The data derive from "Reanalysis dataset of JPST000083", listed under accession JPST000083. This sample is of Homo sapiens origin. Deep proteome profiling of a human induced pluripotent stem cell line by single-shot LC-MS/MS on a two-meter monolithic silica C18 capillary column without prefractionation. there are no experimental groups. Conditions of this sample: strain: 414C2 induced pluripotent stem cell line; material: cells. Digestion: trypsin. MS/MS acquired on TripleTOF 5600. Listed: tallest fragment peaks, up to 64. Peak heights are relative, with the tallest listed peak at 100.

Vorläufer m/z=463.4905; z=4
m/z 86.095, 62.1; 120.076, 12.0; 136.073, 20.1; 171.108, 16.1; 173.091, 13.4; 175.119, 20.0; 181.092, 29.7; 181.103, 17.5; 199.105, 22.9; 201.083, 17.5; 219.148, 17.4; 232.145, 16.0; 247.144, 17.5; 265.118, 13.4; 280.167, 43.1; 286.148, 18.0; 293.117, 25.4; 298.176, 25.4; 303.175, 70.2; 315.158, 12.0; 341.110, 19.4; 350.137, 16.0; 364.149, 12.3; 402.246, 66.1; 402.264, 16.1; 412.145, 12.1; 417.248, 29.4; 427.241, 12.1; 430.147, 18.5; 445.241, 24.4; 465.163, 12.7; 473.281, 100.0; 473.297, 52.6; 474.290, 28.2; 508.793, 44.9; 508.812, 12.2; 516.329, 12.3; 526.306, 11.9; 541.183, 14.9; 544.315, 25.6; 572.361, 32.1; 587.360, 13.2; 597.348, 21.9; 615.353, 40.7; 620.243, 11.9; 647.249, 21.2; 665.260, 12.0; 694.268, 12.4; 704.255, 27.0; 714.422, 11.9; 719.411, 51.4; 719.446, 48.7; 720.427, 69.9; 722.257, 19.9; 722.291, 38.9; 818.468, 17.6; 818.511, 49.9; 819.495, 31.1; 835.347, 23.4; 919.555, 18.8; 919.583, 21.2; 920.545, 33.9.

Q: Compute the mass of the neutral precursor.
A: 1849.933 Da, obtained as 4 × (m/z − 1.00728).

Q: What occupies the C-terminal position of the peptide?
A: Arginine, R.

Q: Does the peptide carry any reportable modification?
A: No.

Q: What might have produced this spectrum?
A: AEYEGDGIPTVFVAVAGR (very strong)

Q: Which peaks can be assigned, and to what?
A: 175.119: y1, 232.145: y2, 303.175: y3, 402.246: y4, 473.281: y5, 572.361: y6, 719.411: y7, 508.793: y10++, 364.149: b3, 722.257: b7, 835.347: b8, 286.148: y3-NH3, 704.255: b7-H2O, 173.091: a2, 694.268: a7, 280.167: internal-PTV-H2O, 298.176: internal-PTV, 350.137: internal-YEG, 417.248: internal-VFVA, 445.241: internal-PTVF, 465.163: internal-YEGD, 544.315: internal-PTVFV, 615.353: internal-PTVFVA, 86.095: immonium L/I

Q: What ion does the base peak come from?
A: The peak at m/z 473.281 is the ion y5, which here means the last 5 residues (AVAGR), charge 1+.